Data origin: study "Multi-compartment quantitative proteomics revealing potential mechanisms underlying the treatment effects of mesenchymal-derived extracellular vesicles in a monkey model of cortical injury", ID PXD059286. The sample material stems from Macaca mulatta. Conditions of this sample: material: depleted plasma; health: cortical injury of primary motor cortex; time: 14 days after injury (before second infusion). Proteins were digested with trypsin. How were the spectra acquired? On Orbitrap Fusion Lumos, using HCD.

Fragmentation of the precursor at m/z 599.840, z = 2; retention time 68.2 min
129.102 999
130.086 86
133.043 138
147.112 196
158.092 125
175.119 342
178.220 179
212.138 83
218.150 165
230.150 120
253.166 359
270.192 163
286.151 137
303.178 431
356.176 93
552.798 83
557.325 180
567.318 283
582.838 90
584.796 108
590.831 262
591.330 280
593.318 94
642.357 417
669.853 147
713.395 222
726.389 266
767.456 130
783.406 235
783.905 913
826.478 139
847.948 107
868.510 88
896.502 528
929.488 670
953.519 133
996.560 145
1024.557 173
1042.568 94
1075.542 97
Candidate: LRCLAPLEGAR
Match probability: 99%
Mods: none
Chemical formula: C51H91N17O14S
Calculated mass: 1197.6652 Da
Precursor neutral mass: 1197.665 Da
What each peak is:
129.102 999 unassigned
130.086 86 unassigned
133.043 138 unassigned
147.112 196 unassigned
158.092 125 y1-NH3
175.119 342 y1
178.220 179 unassigned
212.138 83 unassigned
218.150 165 unassigned
230.150 120 unassigned
253.166 359 b2-NH3
270.192 163 b2
286.151 137 y3-NH3
303.178 431 y3
356.176 93 b3-NH3
552.798 83 unassigned
557.325 180 b5
567.318 283 unassigned
582.838 90 unassigned
584.796 108 unassigned
590.831 262 precursor-H2O^2
591.330 280 precursor-NH3^2
593.318 94 unassigned
642.357 417 y6
669.853 147 unassigned
713.395 222 y7
726.389 266 unassigned
767.456 130 b7
783.406 235 unassigned
783.905 913 unassigned
826.478 139 y8
847.948 107 unassigned
868.510 88 a8
896.502 528 b8
929.488 670 y9
953.519 133 b9
996.560 145 a10
1024.557 173 b10
1042.568 94 unassigned
1075.542 97 unassigned